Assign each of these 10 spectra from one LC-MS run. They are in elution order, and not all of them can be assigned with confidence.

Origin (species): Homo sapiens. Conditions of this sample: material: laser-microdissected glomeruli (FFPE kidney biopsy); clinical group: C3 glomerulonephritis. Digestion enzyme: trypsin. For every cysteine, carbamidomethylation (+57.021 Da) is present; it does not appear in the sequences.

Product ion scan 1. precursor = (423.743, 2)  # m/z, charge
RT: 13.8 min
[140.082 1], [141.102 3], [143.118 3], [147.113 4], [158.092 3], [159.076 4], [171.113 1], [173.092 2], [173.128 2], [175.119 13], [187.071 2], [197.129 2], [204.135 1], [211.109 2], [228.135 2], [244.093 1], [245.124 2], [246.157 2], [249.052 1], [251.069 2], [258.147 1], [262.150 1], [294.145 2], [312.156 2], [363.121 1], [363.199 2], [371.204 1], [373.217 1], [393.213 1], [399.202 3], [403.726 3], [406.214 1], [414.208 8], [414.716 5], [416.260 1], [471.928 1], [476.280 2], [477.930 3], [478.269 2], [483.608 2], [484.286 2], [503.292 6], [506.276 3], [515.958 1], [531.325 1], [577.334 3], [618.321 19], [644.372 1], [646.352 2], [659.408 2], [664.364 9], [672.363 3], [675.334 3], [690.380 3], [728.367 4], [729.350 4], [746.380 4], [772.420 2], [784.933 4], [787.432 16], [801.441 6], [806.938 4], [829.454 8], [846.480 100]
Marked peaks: y1 at 175.12, y2 at 262.15, y3 at 363.20, y4 at 476.28, b3 at 371.20, b4 at 484.29, b6 at 672.36, y1-NH3 at 158.09, y2-NH3 at 245.12, a2 at 173.09, a6 at 644.37, p at 846.48
Top candidate: AER[Methyl]LTSR
Confidence: speculative, 20%
Other candidates: AE[Methyl]RLTSR - speculative, 20%
Too few site-determining ions to place the modification firmly.

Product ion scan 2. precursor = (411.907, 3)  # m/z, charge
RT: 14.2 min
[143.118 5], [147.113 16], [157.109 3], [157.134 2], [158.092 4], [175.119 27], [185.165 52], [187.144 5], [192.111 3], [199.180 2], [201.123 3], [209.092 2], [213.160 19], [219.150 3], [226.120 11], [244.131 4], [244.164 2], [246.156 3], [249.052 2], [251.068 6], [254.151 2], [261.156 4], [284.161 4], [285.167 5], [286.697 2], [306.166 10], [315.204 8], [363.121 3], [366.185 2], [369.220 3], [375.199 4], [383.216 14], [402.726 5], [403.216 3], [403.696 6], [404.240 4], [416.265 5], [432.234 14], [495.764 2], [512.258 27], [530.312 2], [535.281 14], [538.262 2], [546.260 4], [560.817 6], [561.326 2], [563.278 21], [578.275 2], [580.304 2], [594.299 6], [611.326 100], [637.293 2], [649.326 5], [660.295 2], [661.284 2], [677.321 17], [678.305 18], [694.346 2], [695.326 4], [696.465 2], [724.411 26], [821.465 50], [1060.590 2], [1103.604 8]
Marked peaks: y1 at 175.12, y3 at 375.20, y4 at 538.26, y9^2 at 560.82, y1-H2O at 157.11, y1-NH3 at 158.09, y8-NH3^2 at 495.76, y9-NH3 at 1103.60, a2 at 199.18
Top candidate: LLRK[Methyl]GNYAER
Confidence: speculative, 35%
Other candidates: LLR[Methyl]KGNYAER - speculative, 5%
Too few site-determining ions to place the modification firmly.

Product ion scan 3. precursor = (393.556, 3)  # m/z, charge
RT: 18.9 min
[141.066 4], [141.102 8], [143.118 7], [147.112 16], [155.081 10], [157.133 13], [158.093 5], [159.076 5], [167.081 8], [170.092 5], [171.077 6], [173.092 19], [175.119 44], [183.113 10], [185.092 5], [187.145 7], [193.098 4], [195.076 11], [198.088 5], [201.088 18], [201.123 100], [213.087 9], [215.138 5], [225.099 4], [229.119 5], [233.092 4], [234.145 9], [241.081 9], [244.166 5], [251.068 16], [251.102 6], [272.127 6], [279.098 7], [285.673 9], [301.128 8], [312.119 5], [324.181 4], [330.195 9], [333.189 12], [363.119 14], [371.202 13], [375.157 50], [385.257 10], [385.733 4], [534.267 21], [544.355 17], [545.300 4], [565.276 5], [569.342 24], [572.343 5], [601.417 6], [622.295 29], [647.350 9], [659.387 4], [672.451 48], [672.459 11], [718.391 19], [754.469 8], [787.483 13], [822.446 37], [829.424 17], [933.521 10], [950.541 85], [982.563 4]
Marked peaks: y1 at 147.11, y5 at 601.42, y6 at 672.45, y7 at 787.48, y8 at 950.54, b2 at 229.12, y7-NH3^2 at 385.73, y8-NH3 at 933.52, a2 at 201.12
Top candidate: DLYDAGVK[Methyl]RK
Confidence: fair, 70%
Other candidates: DLYDAGVKR[Methyl]K - speculative, 10%; DLYDAGVKRK[Methyl] - speculative, 5%
Too few site-determining ions to place the modification firmly.

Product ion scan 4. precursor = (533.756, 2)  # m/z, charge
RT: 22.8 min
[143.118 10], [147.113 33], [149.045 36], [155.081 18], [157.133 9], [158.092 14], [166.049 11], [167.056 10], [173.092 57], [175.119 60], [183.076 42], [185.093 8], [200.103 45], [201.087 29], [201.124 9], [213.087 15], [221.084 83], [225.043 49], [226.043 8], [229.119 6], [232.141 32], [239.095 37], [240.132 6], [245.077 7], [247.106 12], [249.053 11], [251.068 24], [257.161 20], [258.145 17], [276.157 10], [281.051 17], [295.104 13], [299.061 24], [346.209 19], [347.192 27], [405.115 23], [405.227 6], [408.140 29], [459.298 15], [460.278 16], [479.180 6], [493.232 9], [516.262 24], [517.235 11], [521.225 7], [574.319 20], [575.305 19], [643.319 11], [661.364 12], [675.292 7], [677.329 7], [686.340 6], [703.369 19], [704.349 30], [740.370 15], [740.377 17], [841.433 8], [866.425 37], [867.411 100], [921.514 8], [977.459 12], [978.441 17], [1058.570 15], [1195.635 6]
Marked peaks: y1 at 147.11, y2 at 276.16, y3 at 347.19, y4 at 460.28, y5 at 575.31, y6 at 704.35, y7 at 867.41, b2 at 200.10, y2-H2O at 258.15, y6-H2O at 686.34, y8-H2O at 977.46, y8-NH3 at 978.44, b2-NH3 at 183.08, internal-YED at 408.14, internal-YEDI at 521.23
Top candidate: AQYEDIAQ[Deamidated]K
Confidence: good, 95%

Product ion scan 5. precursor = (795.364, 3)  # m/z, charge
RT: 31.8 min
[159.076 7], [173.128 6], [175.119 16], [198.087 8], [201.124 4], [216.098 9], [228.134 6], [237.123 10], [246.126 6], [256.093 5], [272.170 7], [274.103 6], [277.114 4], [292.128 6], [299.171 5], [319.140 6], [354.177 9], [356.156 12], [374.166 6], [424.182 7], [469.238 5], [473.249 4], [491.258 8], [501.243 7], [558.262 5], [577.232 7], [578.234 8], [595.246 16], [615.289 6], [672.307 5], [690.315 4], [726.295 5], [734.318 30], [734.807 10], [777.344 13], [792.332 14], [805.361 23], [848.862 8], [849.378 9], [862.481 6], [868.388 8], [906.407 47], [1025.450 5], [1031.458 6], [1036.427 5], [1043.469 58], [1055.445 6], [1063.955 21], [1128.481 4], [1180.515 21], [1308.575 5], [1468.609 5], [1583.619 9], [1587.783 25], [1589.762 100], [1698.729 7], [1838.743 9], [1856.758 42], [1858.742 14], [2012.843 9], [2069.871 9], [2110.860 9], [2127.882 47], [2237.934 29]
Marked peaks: none made
Top candidate: unidentified

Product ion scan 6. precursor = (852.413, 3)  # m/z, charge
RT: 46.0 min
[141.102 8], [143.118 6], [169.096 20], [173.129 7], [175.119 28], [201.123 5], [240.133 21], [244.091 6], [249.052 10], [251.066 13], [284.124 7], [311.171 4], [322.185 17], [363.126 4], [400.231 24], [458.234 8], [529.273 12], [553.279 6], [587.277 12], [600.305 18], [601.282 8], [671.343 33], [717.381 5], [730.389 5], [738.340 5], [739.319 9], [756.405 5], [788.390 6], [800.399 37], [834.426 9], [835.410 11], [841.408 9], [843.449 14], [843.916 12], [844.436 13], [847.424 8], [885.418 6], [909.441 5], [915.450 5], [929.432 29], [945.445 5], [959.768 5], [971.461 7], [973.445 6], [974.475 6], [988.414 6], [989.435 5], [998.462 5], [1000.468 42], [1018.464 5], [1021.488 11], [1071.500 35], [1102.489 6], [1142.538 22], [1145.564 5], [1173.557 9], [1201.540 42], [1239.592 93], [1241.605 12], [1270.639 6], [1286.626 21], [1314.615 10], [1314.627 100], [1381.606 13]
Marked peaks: y1 at 175.12, y4 at 400.23, y5 at 529.27, y6 at 600.31, y7 at 671.34, y8 at 800.40, y9 at 929.43, y10 at 1000.47, y11 at 1071.50, y12 at 1142.54, y13 at 1239.59, b10 at 988.41, b12 at 1102.49, b13 at 1201.54, b13^2 at 601.28, b14 at 1314.63, y15-H2O^2 at 717.38, a2 at 201.12, a14 at 1286.63, internal-PA-CO at 141.10, internal-PA at 169.10, internal-PAA at 240.13, internal-EGP at 284.12, internal-PAAA at 311.17
Top candidate: LDDGSAGTRDGGVLPAAAEEAAEGPAR via the M+2 peak
Confidence: firm, 99%

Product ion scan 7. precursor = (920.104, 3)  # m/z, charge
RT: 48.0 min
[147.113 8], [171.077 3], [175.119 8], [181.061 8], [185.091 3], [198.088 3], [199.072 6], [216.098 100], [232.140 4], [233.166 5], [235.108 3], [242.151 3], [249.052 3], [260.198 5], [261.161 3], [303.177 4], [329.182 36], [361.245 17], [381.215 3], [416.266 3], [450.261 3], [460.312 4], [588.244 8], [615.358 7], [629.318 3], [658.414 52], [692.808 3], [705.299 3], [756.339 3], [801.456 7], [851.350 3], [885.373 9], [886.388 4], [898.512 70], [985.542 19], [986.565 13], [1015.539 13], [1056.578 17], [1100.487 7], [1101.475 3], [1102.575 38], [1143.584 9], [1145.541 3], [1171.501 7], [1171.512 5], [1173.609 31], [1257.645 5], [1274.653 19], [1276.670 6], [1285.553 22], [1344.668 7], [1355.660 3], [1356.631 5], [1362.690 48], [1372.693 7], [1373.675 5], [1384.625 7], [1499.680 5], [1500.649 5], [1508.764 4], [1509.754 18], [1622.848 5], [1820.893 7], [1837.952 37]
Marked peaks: y1 at 175.12, y2 at 232.14, y3 at 303.18, y4 at 416.27, y6 at 615.36, y8 at 801.46, y9 at 898.51, y10 at 985.54, y11 at 1056.58, y13 at 1257.65, y14 at 1372.69, y14-NH3 at 1355.66
Top candidate: M[Oxidation]E[Methyl]ER[Methyl]PAETNANVDNSASPSVAQLAGR
Confidence: speculative, 5%
Other candidates: M[Oxidation]EE[Methyl]R[Methyl]PAETNANVDNSASPSVAQLAGR - speculative, 5%; M[Oxidation]EER[Methyl]PAE[Methyl]TNANVDNSASPSVAQLAGR - speculative, 5%; M[Oxidation]E[Methyl]E[Methyl]RPAETNANVDNSASPSVAQLAGR - speculative, 5%
Too few site-determining ions to place the modification firmly.

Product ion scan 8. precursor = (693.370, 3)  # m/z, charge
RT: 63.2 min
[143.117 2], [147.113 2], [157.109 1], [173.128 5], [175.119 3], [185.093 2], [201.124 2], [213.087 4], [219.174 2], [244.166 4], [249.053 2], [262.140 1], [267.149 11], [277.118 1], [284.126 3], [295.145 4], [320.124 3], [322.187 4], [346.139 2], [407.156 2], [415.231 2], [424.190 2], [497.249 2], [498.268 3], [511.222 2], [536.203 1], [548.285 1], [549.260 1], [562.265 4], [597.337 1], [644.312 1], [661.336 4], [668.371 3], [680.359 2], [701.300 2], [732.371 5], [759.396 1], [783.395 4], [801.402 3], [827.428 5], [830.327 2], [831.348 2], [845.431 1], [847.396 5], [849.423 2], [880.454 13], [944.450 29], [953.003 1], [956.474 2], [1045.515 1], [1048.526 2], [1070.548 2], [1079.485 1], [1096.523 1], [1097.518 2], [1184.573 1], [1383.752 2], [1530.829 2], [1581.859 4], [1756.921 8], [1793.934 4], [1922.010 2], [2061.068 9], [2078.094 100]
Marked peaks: y1 at 175.12, y2 at 322.19, y4 at 548.29, y14 at 1581.86, y16 at 1793.93, y17 at 1922.01, b4 at 497.25, b5 at 644.31, b9 at 1048.53, b14 at 1530.83, b16 at 1756.92, y1-H2O at 157.11, y7-NH3 at 801.40, y17-NH3^2 at 953.00, p at 2078.09
Top candidate: RQPDFISFGLVGGRPEFR
Confidence: good, 90%

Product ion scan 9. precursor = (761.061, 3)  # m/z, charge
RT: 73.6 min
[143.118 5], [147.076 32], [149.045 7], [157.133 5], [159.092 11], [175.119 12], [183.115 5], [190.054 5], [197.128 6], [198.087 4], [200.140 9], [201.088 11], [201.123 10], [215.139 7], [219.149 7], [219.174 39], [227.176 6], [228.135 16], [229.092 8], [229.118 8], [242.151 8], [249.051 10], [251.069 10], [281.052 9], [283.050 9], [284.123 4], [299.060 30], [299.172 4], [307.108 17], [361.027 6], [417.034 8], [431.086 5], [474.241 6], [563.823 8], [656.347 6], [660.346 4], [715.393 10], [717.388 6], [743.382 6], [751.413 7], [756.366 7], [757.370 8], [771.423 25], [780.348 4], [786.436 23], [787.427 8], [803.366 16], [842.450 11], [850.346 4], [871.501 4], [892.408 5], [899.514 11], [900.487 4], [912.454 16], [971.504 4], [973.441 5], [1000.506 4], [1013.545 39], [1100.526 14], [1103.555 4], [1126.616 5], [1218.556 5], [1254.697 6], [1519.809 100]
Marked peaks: y1 at 147.08, y2 at 307.11, b4 at 474.24, b6 at 715.39, b7 at 786.44, b8 at 899.51, b9 at 1013.55, b10^2 at 563.82, b11 at 1254.70, y6-H2O at 780.35, b4-NH3^2 at 229.12, internal-AIN at 299.17
Top candidate: MRSVLQAINLQVQIYNTCQ via the M+2 peak
Confidence: firm, 99%

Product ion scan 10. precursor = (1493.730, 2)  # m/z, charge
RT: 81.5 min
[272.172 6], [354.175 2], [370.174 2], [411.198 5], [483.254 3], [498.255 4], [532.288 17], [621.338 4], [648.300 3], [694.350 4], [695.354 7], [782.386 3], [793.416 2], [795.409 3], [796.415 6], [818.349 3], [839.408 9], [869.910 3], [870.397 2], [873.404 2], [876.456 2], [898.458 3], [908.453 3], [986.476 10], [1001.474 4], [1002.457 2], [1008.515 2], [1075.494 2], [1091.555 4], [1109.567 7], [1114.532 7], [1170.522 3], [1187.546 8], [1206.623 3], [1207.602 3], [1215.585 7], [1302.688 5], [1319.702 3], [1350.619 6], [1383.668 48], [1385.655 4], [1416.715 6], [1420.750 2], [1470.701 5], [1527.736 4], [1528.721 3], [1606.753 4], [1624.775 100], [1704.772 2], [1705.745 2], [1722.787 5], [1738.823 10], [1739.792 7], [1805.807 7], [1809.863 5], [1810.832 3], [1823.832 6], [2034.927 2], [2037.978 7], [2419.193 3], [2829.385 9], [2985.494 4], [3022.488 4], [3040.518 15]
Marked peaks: y2 at 272.17, y18^2 at 1002.46, b6 at 694.35, b17 at 1809.86, b8-H2O at 876.46, b6+i at 695.35
Top candidate: NTDIHLSISDEADSTIPKENSPNSFPR via the M+2 peak
Confidence: tentative, 50%
Other candidates: HDGSHEGTVYFKCRHPTGGSFIRPNK via the M+2 peak - speculative, 10%
Another sequence also explains some of the peaks.